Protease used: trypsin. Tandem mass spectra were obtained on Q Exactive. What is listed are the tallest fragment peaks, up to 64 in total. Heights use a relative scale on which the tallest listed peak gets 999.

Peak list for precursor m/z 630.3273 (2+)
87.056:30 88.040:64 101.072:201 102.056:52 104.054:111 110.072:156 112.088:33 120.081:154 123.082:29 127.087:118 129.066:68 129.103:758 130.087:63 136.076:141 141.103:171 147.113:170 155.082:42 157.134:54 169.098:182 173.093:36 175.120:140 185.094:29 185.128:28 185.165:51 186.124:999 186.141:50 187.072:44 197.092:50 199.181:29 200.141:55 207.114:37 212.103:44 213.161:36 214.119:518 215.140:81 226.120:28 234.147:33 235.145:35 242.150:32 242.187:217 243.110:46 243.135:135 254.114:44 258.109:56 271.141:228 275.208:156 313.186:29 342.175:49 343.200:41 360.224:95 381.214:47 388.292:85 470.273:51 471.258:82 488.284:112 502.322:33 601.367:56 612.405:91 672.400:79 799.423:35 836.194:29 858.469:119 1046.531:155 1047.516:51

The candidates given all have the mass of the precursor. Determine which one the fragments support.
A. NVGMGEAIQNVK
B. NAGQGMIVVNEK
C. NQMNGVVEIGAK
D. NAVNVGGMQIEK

Result: A, NVGMGEAIQNVK. Matched fragment ions of the b and y series: 9 for A, 2 for B, 2 for C and 1 for D.

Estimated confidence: confident, 99%
Identified fragments: 186.124 is a2, 129.103 is y1-H2O, 214.119 is b2, 271.141 is b3, 101.072 is imm(Q), 147.113 is y1, 1046.531 is y10, 858.469 is y8, 488.284 is y4, 104.054 is imm(M), 360.224 is y3, 471.258 is y4-NH3, 672.400 is y6, 130.087 is y1-NH3, 258.109 is int(GEA), 601.367 is y5, 157.134 is int(AI-CO), 102.056 is imm(E), 470.273 is y4-H2O, 197.092 is b2-NH3, 342.175 is int(QNV), 243.110 is int(QN), 254.114 is b3-NH3, 187.072 is int(GE), 343.200 is y3-NH3, 242.150 is int(IQ), 87.056 is a1, 313.186 is int(AIQ), 185.128 is int(AI)